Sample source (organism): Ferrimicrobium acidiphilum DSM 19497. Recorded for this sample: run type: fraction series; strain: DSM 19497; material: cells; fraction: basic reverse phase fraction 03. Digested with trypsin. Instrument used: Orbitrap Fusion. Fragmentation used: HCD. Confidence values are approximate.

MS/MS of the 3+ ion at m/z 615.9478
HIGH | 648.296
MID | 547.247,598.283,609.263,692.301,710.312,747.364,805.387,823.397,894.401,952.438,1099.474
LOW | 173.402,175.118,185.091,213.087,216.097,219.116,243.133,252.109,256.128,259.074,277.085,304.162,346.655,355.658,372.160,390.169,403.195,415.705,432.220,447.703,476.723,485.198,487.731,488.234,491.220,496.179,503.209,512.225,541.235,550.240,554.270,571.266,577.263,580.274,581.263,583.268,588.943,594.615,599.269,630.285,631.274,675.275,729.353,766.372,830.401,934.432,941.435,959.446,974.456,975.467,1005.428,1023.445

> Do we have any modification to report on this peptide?
Yes, specifically oxidation on M9.

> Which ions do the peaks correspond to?
175.118 = y1 | 304.162 = y2 | 432.220 = y3 | 547.247 = y4 | 648.296 = y5 | 747.364 = y6 | 894.401 = y7 | 447.703 = y7^2 | 1023.445 = y8 | 512.225 = y8^2 | 252.109 = b2 | 496.179 = b4 | 609.263 = b5 | 710.312 = b6 | 355.658 = b6^2 | 823.397 = b7 | 952.438 = b8 | 476.723 = b8^2 | 1099.474 = b9 | 550.240 = b9^2 | 630.285 = y5-18 | 631.274 = y5-17 | 729.353 = y6-18 | 830.401 = y7-64 | 415.705 = y7-64^2 | 959.446 = y8-64 | 1005.428 = y8-18 | 692.301 = b6-18 | 346.655 = b6-18^2 | 805.387 = b7-18 | 403.195 = b7-18^2 | 934.432 = b8-18 | 541.235 = b9-18^2 | 594.615 = prec-64^3 | 243.133 = EL internal | 259.074 = EM[Oxidation]-18 internal | 277.085 = EM[Oxidation] internal | 372.160 = LEM[Oxidation]-18 internal | 390.169 = LEM[Oxidation] internal | 491.220 = TLEM[Oxidation] internal

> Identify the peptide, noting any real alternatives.
NHDELTLEM[Oxidation]VTDQER
Chance of being right: 0.98
Runners-up: -

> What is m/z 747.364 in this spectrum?
The signal at m/z 747.364 is annotated y6: the last 6 residues (VTDQER), charge 1+.

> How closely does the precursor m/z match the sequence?
The calculated m/z equals 615.9476; accordingly, the error equals +0.3 ppm.